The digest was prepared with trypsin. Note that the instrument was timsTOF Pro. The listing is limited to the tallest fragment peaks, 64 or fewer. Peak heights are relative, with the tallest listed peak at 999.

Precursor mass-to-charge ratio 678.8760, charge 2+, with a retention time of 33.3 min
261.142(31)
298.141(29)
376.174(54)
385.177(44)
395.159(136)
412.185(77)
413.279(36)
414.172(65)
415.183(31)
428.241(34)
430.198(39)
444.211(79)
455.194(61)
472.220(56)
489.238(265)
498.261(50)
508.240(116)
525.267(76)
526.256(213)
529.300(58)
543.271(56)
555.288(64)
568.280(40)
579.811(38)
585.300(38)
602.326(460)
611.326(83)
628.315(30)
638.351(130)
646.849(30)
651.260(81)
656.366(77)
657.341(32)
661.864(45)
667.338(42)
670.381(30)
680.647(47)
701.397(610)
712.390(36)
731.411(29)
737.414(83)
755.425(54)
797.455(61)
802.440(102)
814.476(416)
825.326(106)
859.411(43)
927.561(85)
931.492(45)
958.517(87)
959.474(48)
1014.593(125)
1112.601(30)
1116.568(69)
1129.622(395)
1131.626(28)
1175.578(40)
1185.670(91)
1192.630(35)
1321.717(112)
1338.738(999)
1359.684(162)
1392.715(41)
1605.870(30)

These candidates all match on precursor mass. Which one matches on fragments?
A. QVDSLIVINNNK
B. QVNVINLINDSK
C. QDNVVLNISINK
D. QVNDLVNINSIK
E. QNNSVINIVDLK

A fits best. b and y ion matches: 11 for A, 1 for B, 0 for C, 1 for D and 0 for E.

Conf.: 99%
Fragment ions:
  412.185 b4-H2O
  430.198 b4
  472.220 y4-NH3
  489.238 y4
  525.267 b5-H2O
  526.256 b5-NH3
  543.271 b5
  585.300 y5-NH3
  602.326 y5
  638.351 b6-H2O
  656.366 b6
  701.397 y6
  737.414 b7-H2O
  755.425 b7
  797.455 y7-NH3
  814.476 y7
  927.561 y8
  1014.593 y9
  1112.601 y10-NH3
  1129.622 y10
  1192.630 b11-H2O